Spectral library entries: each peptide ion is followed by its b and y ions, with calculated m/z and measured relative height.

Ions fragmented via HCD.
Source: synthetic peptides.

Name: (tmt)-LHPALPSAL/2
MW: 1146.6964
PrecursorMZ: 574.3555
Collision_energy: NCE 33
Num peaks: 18
132.102 4 y1
203.139 10 y2
290.171 9 y3
324.705 90 b4^2+
343.254 11 b1
381.247 85 b5^2+
387.224 100 y4
429.774 7 b6^2+
473.290 17 b7^2+
480.313 72 b2
500.308 19 y5
508.808 6 b8^2+
577.366 3 b3
648.403 48 b4
668.398 3 y7
761.487 99 b5
945.572 1 b7
1016.609 1 b8

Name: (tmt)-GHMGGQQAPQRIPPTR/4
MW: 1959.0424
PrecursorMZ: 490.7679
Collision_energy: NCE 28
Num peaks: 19
175.119 9 y1
212.629 18 b2^2+
278.149 9 b3^2+
306.660 27 b4^2+
335.171 9 b5^2+
399.200 18 b6^2+
424.251 100 b2
459.905 9 b11^3+
463.229 18 b7^2+
470.272 18 y4
498.748 18 b8^2+
512.940 18 y14^3+
518.307 27 y9^2+
582.336 45 y10^2+
583.356 18 y5
646.365 18 y11^2+
674.876 36 y12^2+
703.387 100 y13^2+
768.907 9 y14^2+

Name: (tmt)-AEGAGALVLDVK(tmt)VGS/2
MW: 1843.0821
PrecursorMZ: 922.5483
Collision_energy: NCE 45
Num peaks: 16
301.207 48 b1
430.250 45 b2
487.271 34 b3
558.308 31 b4
615.330 57 b5
619.398 17 y4
686.367 100 b6
718.466 22 y5
791.982 4 b12^2+
799.451 60 b7
833.493 4 y6
898.520 27 b8
946.577 4 y7
1011.604 5 b9
1126.631 28 b10
1225.699 3 b11

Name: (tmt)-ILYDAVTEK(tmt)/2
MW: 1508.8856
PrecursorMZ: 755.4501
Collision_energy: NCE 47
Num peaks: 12
343.254 100 b1
376.276 33 y1
456.338 34 b2
505.318 12 y2
606.366 14 y3
619.402 6 b3
705.434 4 y4
734.429 41 b4
776.472 5 y5
805.466 10 b5
891.498 2 y6
904.534 2 b6

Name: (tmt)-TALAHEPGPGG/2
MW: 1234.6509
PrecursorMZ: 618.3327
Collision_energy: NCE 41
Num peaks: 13
133.061 2 y2
230.114 61 y3
287.135 29 y4
331.218 8 b1
362.221 9 b5^2+
384.188 26 y5
402.255 26 b2
426.742 8 b6^2+
475.269 5 b7^2+
515.339 53 b3
586.376 100 b4
723.435 23 b5
852.478 10 b6

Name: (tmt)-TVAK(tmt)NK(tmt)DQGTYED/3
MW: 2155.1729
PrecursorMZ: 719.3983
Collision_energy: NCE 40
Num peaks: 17
134.045 20 y1
263.087 14 y2
331.218 100 b1
426.151 9 y3
429.794 14 b4^2+
430.286 63 b2
486.816 14 b5^2+
501.323 34 b3
722.958 66 b7^2+
786.987 23 b8^2+
815.498 23 b9^2+
863.954 9 y11^2+
866.022 11 b10^2+
913.488 11 y12^2+
947.554 6 b11^2+
972.624 9 b5
1298.606 9 y9

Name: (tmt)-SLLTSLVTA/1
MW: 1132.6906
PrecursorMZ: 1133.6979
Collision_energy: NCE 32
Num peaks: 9
191.103 1 y2
317.202 26 b1
430.286 58 b2
543.370 79 b3
644.418 64 b4
731.450 98 b5
844.534 100 b6
943.603 86 b7
1044.650 22 b8

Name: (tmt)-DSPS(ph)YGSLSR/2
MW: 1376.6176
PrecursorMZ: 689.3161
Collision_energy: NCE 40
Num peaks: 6
175.119 100 y1
262.151 9 y2
345.197 61 b1
432.229 30 b2
519.289 8 y5
682.352 13 y6

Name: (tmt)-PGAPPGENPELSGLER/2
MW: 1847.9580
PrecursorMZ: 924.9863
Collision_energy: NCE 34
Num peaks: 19
175.119 18 y1
304.162 2 y2
384.244 32 b2
455.282 100 b3
474.267 3 y4
552.334 5 b4
561.299 4 y5
649.323 3 y12^2+
674.383 10 y6
697.849 16 y13^2+
706.409 1 b6
835.451 6 b7
900.479 8 y8
949.494 8 b8
1014.521 5 y9
1175.589 3 b10
1200.585 3 y11
1297.638 5 y12
1394.691 18 y13

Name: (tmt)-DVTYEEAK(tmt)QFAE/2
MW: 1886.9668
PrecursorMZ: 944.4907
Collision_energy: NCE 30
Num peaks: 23
148.060 1 y1
219.098 2 y2
345.197 55 b1
366.166 2 y3
444.266 42 b2
494.225 4 y4
545.313 33 b3
697.882 56 b8^2+
708.377 17 b4
761.911 92 b9^2+
835.445 100 b10^2+
837.419 24 b5
851.482 17 y5
870.964 100 b11^2+
922.520 35 y6
966.462 25 b6
1037.499 10 b7
1051.562 16 y7
1180.605 9 y8
1343.668 8 y9
1394.757 2 b8
1444.716 10 y10
1543.784 4 y11